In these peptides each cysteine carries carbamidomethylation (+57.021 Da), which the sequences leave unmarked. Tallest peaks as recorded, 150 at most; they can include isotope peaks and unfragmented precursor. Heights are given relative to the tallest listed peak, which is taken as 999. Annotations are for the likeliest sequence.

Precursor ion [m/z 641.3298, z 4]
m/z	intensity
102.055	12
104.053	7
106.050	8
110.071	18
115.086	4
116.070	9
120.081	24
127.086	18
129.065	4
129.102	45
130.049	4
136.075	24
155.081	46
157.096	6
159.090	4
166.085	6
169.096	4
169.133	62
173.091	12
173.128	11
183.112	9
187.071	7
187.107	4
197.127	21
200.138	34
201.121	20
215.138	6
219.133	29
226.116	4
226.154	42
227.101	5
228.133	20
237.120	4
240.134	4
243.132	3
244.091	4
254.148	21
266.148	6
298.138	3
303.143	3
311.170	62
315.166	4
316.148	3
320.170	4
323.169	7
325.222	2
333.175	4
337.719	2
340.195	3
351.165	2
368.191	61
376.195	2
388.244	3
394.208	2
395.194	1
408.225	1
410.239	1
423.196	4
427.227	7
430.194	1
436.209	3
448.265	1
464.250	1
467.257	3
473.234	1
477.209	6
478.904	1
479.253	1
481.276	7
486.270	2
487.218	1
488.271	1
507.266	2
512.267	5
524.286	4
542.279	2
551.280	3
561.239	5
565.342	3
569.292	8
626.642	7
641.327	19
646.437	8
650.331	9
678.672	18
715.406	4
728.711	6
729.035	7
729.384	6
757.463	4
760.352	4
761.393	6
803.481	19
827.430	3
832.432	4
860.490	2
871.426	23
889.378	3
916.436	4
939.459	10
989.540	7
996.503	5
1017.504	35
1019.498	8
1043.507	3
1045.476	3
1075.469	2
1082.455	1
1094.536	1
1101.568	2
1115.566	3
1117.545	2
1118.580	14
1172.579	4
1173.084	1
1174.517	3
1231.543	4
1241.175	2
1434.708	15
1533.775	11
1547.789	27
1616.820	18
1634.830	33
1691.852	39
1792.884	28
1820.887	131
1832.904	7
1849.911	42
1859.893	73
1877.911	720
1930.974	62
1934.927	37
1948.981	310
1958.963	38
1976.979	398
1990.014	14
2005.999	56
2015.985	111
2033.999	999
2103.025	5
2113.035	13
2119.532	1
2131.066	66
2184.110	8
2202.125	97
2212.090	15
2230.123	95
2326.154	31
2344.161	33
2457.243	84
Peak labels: {"106.050": "y1+", "219.133": "y2+", "333.175": "y3+", "320.170": "b2+", "448.265": "b3+", "337.719": "b5++", "803.481": "b6+", "860.490": "b7+", "989.540": "b8+", "1118.580": "b9+", "1434.708": "b11+", "478.904": "b11+++", "1547.789": "b12+", "1634.830": "b13+", "1691.852": "b14+", "1820.887": "b15+", "1877.911": "b16+", "939.459": "b16++", "626.642": "b16+++", "1976.979": "b17+", "2033.999": "b18+", "1017.504": "b18++", "678.672": "b18+++", "2131.066": "b19+", "2230.123": "b20+", "1115.566": "b20++", "2344.161": "b21+", "1172.579": "b21++", "2457.243": "b22+", "201.121": "y2-H2O+", "315.166": "y3-H2O+", "316.148": "y3-NH3+", "512.267": "y5-NH3+", "569.292": "y6-NH3+", "303.143": "b2-NH3+", "486.270": "b8-H2O++", "551.280": "b9-NH3++", "1616.820": "b13-H2O+", "1859.893": "b16-H2O+", "1958.963": "b17-H2O+", "2015.985": "b18-H2O+", "2113.035": "b19-H2O+", "2326.154": "b21-H2O+", "1792.884": "a15+", "1849.911": "a16+", "1948.981": "a17+", "2005.999": "a18+", "2202.125": "a20+", "641.327": "p++++", "127.086": "GP-CO internal", "129.102": "GV-CO internal", "155.081": "GP internal", "157.096": "GV internal", "169.133": "PV-CO internal", "187.071": "EG internal", "197.127": "PV internal", "200.138": "NI-CO internal", "215.138": "LE-CO internal", "228.133": "NI internal", "243.132": "LE internal", "244.091": "GEG internal", "254.148": "VGP internal", "311.170": "PVN internal", "368.191": "GPVN internal", "102.055": "imm. E", "136.075": "imm. Y", "1173.084": "b21++ isotope"}
Peptide: YRKLLEGEECRLSGEGVGPVNIS (prob. 99%)
Mods: only the fixed ones; Molecular formula: C109H180N32O37S; Calculated monoisotopic mass: 2561.2908 Da; Mass error: -0.3 ppm; Bonds covered: 19 of 22; Observed mass: 2561.290 Da; Order taken from the database: Y1-R2, C10-R11

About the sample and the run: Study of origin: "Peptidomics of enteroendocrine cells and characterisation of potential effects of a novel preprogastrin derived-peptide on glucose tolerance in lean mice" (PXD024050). Organism: Mus musculus. FACS-sorted cells or tissue homogenised in 6 M guanidine HCl, 80% acetonitrile precipitation, HLB µElution SPE, reduction and alkylation; nano-flow LC-MS/MS on Q Exactive Plus, data-dependent acquisition, PEAKS identification. No protease was used to prepare these peptides.